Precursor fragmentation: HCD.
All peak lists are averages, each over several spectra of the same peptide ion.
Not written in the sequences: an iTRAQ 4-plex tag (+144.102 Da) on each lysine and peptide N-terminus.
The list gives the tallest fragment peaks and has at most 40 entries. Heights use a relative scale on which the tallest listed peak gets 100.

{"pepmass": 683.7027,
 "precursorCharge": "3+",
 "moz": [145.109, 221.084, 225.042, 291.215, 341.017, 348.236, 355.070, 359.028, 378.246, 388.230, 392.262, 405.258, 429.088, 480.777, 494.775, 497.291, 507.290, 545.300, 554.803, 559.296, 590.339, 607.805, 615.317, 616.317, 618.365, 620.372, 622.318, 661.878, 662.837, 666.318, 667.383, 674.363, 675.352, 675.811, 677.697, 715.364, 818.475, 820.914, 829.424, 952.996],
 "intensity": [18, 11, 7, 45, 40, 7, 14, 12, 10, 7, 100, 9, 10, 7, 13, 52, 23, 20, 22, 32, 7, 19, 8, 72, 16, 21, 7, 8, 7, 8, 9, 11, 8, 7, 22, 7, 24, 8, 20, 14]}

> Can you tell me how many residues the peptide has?
Peptide length = 14 residues.

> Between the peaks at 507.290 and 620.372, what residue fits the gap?
The gap amounts to 113.082; the matching residue is leucine or isoleucine (L/I) at residue mass 113.084.

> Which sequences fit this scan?
1. NNNTQKENPTLDTK | 99%

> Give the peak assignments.
291.22 = y1, 392.26 = y2, 507.29 = y3, 620.37 = y4, 818.48 = y6, 667.38 = y9++, 494.78 = b6++, 559.30 = b7++, 616.32 = b8++, 715.36 = b10++, 829.42 = b12++, 607.81 = b8-NH3++, 820.91 = b12-NH3++, 677.70 = precursor-H2O+++, 145.11 = tag ion

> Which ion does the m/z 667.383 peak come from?
Ion: y9++. m/z: 667.383. Corresponds to the last 9 residues (KENPTLDTK), charge 2+.

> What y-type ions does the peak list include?
y1, y2, y3, y4, y6 and y9.